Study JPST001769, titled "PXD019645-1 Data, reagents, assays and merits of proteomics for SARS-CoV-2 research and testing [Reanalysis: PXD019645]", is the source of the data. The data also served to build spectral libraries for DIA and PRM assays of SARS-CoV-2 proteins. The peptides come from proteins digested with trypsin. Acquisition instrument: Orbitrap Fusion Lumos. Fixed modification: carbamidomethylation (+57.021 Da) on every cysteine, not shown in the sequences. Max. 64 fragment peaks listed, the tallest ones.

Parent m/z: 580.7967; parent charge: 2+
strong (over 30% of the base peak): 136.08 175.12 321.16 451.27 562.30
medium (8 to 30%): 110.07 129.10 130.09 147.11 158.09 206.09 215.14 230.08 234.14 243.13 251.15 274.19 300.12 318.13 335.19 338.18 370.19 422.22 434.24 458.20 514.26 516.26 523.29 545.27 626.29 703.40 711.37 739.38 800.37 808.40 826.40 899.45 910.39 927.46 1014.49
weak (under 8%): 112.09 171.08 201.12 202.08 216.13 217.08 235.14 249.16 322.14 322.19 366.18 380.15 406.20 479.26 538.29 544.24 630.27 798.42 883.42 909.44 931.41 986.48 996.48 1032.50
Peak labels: 147.11 y1 +K, 234.14 y2 +S, 335.19 y3 +T, 422.22 y4 +S, 703.40 y7 +PAL, 523.29 y10^2 +RGE, 458.20 b4, 626.29 b6 +PA, 739.38 b7 +L, 370.19 b7^2, 826.40 b8 +S, 927.46 b9 +T, 1014.49 b10 +S, 129.10 y1-H2O, 130.09 y1-NH3, 216.13 y2-H2O, 808.40 b8-H2O, 909.44 b9-H2O, 996.48 b10-H2O, 711.37 a7, 899.45 a9, 112.09 immonium R-NH3
Top candidate: DRGEPALSTSK (prob. 99%)
Formula: C47H81N15O19
Theoretical neutral mass: 1159.5833 Da
Precursor mass error: -3.8 ppm
Intensity explained: 28%
Bond coverage: 7 of 10
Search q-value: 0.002
Neutral mass: 1159.579 Da
Residues the ladder does not order: R2-E4, P5-A6